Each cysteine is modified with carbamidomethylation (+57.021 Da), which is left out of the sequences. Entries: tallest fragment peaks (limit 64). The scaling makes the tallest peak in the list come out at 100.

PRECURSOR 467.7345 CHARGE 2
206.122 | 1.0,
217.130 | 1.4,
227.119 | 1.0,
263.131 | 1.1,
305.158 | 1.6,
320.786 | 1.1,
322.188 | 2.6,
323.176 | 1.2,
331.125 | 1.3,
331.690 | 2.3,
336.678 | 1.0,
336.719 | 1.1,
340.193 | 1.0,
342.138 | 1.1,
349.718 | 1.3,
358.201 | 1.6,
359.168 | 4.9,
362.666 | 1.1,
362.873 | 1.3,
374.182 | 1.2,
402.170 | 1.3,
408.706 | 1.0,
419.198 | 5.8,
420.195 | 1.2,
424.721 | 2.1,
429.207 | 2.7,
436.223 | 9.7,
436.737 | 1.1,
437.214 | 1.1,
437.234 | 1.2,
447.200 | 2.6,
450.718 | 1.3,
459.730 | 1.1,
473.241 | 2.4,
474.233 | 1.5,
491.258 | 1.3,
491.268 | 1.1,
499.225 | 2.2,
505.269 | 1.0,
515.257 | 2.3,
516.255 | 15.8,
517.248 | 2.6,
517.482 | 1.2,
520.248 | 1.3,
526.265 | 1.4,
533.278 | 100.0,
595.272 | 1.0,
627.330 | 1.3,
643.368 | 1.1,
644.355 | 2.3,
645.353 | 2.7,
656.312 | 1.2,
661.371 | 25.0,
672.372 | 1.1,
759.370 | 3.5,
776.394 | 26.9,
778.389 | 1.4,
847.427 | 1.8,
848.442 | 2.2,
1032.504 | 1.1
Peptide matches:
* SADKPNFR [0.99]
Theoretical neutral mass: 933.4668 Da; Residues the ladder does not order: F7-R8
Annotated peaks: 322.188 -> y2; 436.223 -> y3; 533.278 -> y4; 661.371 -> y5; 776.394 -> y6; 847.427 -> y7; 305.158 -> y2-NH3; 419.198 -> y3-NH3; 516.255 -> y4-NH3; 644.355 -> y5-NH3; 759.370 -> y6-NH3; 595.272 -> b6-H2O; 340.193 -> internal KPN; 359.168 -> internal PNF

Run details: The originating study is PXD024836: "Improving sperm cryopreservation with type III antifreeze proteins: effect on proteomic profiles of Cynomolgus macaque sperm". Sample conditions: organism: Macaca fascicularis; material: sperm. Protease used: trypsin. The measurements were made on timsTOF Pro.